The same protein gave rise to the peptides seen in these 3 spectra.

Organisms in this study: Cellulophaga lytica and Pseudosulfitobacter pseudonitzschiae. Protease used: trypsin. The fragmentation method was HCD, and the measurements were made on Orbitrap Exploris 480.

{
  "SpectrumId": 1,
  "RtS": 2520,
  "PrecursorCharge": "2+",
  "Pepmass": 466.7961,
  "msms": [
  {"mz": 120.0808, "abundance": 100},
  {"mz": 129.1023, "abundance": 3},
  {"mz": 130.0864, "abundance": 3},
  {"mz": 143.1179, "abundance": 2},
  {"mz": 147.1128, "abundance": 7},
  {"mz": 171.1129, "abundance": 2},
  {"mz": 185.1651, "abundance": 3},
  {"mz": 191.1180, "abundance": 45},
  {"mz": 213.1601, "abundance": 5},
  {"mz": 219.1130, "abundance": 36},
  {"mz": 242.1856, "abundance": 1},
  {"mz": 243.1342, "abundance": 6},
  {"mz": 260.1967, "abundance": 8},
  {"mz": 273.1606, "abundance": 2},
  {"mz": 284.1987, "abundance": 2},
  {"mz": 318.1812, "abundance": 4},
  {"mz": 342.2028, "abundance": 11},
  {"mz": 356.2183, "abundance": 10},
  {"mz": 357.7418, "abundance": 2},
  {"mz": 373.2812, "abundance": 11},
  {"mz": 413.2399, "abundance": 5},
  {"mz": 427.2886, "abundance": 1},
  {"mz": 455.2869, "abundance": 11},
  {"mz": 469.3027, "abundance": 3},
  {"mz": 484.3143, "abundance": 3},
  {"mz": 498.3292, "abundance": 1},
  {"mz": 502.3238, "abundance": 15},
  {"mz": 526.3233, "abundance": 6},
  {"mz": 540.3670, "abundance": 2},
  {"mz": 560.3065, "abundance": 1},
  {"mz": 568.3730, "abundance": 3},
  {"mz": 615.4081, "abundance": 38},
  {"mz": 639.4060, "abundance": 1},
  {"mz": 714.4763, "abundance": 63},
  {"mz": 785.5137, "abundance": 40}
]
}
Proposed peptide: FAVLELLK [confident, 99%]
Assignments:
y1 +K 147.1128
y2 +L 260.1967
y3 +L 373.2812
y4 +E 502.3238
y5 +L 615.4081
y6 +V 714.4763
y6 2+ 357.7418
y7 +A 785.5137
b2 +FA 219.1130
b3 +V 318.1812
b5 +LE 560.3065
y1-H2O 129.1023
y1-NH3 130.0864
y2-H2O 242.1856
y4-H2O 484.3143
a2 191.1180
AV-CO internal 143.1179
AV internal 171.1129
VL-CO internal 185.1651
VL internal 213.1601
LE internal 243.1342
AVL internal 284.1987
VLE internal 342.2028
LEL internal 356.2183
AVLE internal 413.2399
VLEL internal 455.2869
LELL internal 469.3027
F immonium 120.0808

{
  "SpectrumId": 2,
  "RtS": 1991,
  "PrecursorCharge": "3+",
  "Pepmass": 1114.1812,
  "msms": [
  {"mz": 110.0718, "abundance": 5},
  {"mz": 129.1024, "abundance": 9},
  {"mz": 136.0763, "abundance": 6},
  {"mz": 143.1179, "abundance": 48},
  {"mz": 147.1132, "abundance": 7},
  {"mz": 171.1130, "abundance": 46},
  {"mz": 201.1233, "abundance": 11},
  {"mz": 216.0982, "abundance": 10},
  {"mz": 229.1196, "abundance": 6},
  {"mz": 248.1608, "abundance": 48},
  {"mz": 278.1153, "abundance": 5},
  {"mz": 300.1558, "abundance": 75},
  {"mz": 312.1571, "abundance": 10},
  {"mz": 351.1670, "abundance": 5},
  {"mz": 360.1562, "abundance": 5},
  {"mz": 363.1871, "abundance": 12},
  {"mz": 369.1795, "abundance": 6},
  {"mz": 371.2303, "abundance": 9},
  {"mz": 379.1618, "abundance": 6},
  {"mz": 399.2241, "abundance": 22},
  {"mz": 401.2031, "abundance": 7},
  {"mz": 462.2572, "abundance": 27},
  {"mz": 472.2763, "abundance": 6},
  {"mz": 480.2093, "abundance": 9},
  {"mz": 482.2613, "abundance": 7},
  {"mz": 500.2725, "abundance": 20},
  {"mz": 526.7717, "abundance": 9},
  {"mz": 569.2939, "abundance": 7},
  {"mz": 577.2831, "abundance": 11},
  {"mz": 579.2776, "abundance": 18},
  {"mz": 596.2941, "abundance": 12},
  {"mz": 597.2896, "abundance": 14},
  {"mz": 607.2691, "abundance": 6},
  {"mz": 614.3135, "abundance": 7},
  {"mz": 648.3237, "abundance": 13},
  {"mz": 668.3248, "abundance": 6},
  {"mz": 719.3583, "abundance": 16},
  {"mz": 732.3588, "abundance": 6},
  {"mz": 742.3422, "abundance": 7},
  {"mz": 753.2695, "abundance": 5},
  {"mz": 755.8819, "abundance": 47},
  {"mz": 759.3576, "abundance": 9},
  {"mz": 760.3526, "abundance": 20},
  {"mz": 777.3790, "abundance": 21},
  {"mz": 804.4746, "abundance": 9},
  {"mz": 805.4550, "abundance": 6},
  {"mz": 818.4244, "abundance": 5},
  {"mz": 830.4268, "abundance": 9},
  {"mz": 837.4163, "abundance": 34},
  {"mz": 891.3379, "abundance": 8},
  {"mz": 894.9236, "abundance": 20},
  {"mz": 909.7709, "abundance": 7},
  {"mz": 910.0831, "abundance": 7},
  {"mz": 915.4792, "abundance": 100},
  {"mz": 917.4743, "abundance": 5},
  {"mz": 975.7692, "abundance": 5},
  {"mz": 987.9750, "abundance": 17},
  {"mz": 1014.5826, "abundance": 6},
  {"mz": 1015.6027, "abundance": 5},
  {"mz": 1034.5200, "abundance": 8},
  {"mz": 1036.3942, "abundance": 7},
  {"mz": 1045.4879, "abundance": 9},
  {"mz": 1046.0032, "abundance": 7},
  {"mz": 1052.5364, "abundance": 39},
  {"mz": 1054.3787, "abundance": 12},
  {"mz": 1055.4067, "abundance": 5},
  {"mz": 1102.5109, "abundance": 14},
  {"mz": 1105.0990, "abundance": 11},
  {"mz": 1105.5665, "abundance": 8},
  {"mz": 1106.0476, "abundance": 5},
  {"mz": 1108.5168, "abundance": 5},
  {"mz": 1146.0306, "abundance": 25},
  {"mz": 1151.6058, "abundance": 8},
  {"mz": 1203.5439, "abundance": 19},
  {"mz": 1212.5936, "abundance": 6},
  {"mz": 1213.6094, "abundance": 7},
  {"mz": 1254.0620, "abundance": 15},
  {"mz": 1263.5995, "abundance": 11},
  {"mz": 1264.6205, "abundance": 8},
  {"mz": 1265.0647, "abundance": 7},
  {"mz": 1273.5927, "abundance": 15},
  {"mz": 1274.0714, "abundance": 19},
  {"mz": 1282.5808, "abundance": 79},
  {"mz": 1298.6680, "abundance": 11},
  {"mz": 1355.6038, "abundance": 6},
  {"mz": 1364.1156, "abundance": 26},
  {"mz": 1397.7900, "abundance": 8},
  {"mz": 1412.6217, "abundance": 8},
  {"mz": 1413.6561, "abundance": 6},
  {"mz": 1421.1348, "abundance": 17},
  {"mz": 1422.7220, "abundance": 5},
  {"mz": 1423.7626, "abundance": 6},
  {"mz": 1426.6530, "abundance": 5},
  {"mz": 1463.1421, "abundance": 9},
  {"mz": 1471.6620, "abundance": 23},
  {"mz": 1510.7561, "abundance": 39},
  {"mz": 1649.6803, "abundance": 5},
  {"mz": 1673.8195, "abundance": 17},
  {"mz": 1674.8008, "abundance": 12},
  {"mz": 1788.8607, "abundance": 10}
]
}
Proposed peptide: GIEVTNYGTDSNDSVDYPDFVHPVAADVDTK [confident, 99%]
Assignments:
y1 +K 147.1132
y2 +T 248.1608
y3 +D 363.1871
y4 +V 462.2572
y5 +D 577.2831
y6 +A 648.3237
y7 +A 719.3583
y8 +V 818.4244
y9 +P 915.4792
y10 +H 1052.5364
y10 2+ 526.7717
y11 +V 1151.6058
y12 +F 1298.6680
y14 +PD 1510.7561
y14 2+ 755.8819
y15 +Y 1673.8195
y15 2+ 837.4163
y16 +D 1788.8607
y16 2+ 894.9236
y18 2+ +SV 987.9750
y19 2+ +D 1045.4879
y20 2+ +N 1102.5109
y21 2+ +S 1146.0306
y22 2+ +D 1203.5439
y23 2+ +T 1254.0620
y24 2+ +G 1282.5808
y25 2+ +Y 1364.1156
y26 2+ +N 1421.1348
y27 2+ +T 1471.6620
b2 +GI 171.1130
b3 +E 300.1558
b4 +V 399.2241
b5 +T 500.2725
b6 +N 614.3135
b7 +Y 777.3790
y1-H2O 129.1024
y8-NH3 2+ 401.2031
y10-H2O 1034.5200
y24-NH3 2+ 1274.0714
y25-NH3 2+ 1355.6038
y26-NH3 2+ 1412.6217
y27-NH3 2+ 1463.1421
b5-H2O 482.2613
b6-NH3 597.2896
b7-NH3 760.3526
b16-H2O 1649.6803
a2 143.1179
a4 371.2303
a5 472.2763
VT internal 201.1233
TN internal 216.0982
EV internal 229.1196
NY internal 278.1153
PDF internal 360.1562
TNY internal 379.1618
H immonium 110.0718
Y immonium 136.0763

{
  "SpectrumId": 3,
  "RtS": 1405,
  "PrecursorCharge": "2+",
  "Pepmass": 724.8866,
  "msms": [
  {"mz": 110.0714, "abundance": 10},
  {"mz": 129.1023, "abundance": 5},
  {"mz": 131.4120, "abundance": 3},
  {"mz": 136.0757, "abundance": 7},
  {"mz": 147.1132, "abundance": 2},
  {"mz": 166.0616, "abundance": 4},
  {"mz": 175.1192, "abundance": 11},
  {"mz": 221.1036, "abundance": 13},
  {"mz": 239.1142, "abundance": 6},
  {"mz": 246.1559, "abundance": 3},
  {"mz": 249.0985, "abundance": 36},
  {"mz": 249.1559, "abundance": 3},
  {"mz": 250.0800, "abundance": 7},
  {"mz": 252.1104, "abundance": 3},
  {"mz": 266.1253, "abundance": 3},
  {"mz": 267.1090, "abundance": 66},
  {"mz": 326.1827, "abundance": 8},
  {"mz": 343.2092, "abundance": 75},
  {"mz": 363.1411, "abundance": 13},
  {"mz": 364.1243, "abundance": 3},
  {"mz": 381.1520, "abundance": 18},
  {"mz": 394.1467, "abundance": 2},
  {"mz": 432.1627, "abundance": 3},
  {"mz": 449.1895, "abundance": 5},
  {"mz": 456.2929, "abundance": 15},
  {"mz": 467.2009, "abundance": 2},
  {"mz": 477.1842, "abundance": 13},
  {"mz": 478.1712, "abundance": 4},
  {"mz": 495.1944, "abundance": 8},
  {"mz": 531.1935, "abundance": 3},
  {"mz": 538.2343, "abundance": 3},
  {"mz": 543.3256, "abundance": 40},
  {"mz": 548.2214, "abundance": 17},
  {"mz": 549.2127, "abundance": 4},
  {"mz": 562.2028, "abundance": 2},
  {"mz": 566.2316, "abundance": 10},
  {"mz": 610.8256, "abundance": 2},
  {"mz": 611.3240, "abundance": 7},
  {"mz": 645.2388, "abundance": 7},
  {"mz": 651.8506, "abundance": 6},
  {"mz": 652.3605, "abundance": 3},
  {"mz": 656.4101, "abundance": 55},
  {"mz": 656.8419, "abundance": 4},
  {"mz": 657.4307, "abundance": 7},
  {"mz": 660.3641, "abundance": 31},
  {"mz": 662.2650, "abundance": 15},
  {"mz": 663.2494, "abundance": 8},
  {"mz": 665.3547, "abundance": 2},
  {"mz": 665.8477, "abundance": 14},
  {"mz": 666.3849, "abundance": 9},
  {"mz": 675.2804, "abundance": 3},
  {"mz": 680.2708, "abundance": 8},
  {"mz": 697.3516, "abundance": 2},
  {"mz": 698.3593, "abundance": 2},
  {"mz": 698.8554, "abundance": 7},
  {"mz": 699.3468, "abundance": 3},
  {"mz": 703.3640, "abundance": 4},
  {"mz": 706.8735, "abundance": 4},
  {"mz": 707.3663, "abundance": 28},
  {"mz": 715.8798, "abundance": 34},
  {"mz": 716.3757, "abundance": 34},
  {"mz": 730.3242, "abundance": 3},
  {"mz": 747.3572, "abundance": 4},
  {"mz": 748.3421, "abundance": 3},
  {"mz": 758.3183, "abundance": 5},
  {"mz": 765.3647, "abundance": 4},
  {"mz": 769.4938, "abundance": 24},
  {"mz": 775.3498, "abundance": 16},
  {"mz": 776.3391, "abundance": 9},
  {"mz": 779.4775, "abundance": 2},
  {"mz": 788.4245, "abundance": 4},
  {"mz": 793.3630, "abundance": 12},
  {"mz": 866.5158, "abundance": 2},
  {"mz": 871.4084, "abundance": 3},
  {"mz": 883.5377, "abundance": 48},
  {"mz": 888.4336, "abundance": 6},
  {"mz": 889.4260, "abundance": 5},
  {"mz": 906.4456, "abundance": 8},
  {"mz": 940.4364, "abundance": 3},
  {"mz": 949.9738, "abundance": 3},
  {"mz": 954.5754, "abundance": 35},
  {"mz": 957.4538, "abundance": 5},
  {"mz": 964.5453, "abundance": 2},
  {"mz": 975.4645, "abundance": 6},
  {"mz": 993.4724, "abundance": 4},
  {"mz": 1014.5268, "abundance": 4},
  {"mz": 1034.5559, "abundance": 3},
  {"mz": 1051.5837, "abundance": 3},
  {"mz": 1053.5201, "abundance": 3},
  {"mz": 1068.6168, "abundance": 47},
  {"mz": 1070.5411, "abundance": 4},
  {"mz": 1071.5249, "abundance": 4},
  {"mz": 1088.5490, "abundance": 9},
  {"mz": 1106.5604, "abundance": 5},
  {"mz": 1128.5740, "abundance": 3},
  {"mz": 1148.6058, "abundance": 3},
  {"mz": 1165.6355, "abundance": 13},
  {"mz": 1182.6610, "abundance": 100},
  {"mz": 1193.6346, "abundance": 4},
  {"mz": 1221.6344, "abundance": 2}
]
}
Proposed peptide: EHNNANILSIPAR [confident, 99%]
Assignments:
y1 +R 175.1192
y2 +A 246.1559
y3 +P 343.2092
y4 +I 456.2929
y5 +S 543.3256
y6 +L 656.4101
y7 +I 769.4938
y8 +N 883.5377
y9 +A 954.5754
y10 +N 1068.6168
y11 +N 1182.6610
y12 2+ +H 660.3641
b2 +EH 267.1090
b3 +N 381.1520
b4 +N 495.1944
b5 +A 566.2316
b6 +N 680.2708
b7 +I 793.3630
b8 +L 906.4456
b9 +S 993.4724
b10 +I 1106.5604
y3-NH3 326.1827
y8-NH3 866.5158
y10-NH3 1051.5837
y11-NH3 1165.6355
y12-NH3 2+ 651.8506
b2-H2O 249.0985
b3-H2O 363.1411
b3-NH3 364.1243
b4-H2O 477.1842
b4-NH3 478.1712
b5-H2O 548.2214
b6-H2O 662.2650
b6-NH3 663.2494
b7-H2O 775.3498
b7-NH3 776.3391
b8-H2O 888.4336
b9-H2O 975.4645
b10-H2O 1088.5490
a2 239.1142
a4 467.2009
a5 538.2343
a7 765.3647
precursor-H2O 2+ 715.8798
precursor-NH3 2+ 716.3757
HN internal 252.1104
H immonium 110.0714

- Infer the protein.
  Sugar-phosphate isomerase, RpiB/LacA/LacB family (Celly_1312, F0RH99, Cellulophaga lytica).

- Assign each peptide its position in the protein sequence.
  FAVLELLK (16-23), GIEVTNYGTDSNDSVDYPDFVHPVAADVDTK (26-56), EHNNANILSIPAR (97-109).

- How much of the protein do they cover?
  52 of 143 residues covered (36%).